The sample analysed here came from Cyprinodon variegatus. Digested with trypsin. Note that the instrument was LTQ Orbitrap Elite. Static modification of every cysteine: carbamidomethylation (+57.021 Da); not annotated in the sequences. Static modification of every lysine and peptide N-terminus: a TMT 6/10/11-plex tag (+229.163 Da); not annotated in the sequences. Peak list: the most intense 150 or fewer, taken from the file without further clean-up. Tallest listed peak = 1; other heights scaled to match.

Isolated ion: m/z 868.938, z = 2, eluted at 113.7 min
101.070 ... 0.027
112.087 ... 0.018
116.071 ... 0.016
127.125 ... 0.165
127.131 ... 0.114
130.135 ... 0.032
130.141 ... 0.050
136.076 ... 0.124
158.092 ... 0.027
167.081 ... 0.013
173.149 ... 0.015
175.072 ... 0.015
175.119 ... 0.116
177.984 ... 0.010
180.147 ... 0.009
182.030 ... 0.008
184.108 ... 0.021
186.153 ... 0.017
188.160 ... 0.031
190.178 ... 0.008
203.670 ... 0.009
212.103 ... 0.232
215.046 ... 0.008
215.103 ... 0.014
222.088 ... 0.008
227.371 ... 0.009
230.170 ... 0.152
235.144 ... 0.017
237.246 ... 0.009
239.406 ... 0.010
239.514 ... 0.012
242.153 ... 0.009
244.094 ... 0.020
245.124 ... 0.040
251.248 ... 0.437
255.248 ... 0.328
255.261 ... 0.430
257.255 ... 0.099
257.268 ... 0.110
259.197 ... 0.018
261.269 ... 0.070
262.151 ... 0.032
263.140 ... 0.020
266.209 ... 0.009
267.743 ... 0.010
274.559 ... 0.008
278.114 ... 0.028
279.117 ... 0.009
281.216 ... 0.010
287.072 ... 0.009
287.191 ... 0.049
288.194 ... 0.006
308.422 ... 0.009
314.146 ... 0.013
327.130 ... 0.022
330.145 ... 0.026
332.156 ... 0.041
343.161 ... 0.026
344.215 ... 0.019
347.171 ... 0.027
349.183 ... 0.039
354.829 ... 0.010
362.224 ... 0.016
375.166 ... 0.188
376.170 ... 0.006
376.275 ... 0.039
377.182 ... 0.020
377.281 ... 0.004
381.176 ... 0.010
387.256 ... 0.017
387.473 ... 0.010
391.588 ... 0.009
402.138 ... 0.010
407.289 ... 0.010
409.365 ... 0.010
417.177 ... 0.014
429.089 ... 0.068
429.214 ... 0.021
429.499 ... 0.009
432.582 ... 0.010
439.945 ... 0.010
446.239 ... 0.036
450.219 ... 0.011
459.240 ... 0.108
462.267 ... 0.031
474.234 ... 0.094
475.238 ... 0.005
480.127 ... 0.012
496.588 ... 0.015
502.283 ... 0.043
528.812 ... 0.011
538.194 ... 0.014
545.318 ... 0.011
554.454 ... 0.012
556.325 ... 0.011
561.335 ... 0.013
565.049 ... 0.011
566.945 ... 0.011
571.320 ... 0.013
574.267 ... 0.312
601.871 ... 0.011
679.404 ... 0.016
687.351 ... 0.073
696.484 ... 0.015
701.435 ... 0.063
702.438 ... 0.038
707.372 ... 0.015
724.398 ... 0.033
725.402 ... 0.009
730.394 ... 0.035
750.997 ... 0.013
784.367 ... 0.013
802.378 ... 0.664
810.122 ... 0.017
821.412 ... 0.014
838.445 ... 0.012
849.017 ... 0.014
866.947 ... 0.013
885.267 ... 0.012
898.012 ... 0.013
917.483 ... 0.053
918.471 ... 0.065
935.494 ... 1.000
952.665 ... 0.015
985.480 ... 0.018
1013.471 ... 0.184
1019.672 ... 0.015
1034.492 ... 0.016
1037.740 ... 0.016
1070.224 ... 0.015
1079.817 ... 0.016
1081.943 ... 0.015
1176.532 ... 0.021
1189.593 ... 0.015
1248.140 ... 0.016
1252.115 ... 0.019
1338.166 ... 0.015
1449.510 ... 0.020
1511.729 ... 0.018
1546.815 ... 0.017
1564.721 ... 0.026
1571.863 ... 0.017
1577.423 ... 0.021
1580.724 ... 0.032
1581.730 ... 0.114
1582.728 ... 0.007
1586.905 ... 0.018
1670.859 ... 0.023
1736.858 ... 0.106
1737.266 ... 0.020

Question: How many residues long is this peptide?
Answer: Residue count: 14.

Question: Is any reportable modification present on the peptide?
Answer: None.

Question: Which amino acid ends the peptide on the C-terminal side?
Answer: Arginine [R].

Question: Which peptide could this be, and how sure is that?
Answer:
1) GGDDLDPNYVLSSR	99%

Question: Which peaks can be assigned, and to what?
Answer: 175.119 -> y1; 262.151 -> y2; 349.183 -> y3; 462.267 -> y4; 561.335 -> y5; 724.398 -> y6; 838.445 -> y7; 935.494 -> y8; 287.191 -> b1; 344.215 -> b2; 459.240 -> b3; 574.267 -> b4; 687.351 -> b5; 802.378 -> b6; 1013.471 -> b8; 1176.532 -> b9; 158.092 -> y1-NH3; 245.124 -> y2-NH3; 332.156 -> y3-NH3; 707.372 -> y6-NH3; 821.412 -> y7-NH3; 917.483 -> y8-H2O; 918.471 -> y8-NH3; 784.367 -> b6-H2O; 259.197 -> a1; 985.480 -> a8; 1736.858 -> prec; 175.072 -> internal-SS; 184.108 -> internal-PN-CO; 212.103 -> internal-PN; 235.144 -> internal-YV-CO; 263.140 -> internal-YV; 278.114 -> internal-NY; 327.130 -> internal-DPN; 375.166 -> internal-PNY; 377.182 -> internal-NYV; 474.234 -> internal-PNYV; 112.087 -> imm(R-NH3); 136.076 -> imm(Y); 230.170 -> intact tag; 127.125 -> reporter ion; 127.131 -> reporter ion; 130.135 -> reporter ion; 130.141 -> reporter ion; 279.117 -> internal-NY iso1; 288.194 -> b1 iso1; 376.170 -> internal-PNY iso1; 475.238 -> internal-PNYV iso1; 725.402 -> y6 iso1

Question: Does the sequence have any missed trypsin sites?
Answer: Missed cleavages: none.

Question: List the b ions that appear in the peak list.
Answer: b1, b2, b3, b4, b5, b6, b8 and b9.

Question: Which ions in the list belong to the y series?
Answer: y1, y2, y3, y4, y5, y6, y7 and y8.

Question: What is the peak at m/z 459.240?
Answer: The ion b3 accounts for m/z 459.240: the first 3 residues (GGD), charge 1+.